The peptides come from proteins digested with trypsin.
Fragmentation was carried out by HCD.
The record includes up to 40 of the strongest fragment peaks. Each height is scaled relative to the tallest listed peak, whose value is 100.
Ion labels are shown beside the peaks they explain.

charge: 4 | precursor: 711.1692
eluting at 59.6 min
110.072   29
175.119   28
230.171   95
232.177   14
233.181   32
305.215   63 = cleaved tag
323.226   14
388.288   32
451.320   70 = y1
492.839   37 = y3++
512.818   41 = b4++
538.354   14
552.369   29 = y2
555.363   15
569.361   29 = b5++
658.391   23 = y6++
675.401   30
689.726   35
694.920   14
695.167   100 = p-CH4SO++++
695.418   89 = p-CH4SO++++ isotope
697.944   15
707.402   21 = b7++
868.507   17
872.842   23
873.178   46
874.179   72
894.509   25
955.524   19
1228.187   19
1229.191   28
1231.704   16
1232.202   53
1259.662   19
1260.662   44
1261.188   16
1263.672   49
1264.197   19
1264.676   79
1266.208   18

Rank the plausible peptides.
(tmtpro)-SK(tmtpro)AELM(ox)EISEDK(tmtpro)TK(tmtpro)
Estimated confidence: 99%

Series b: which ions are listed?
b4, b5 and b7.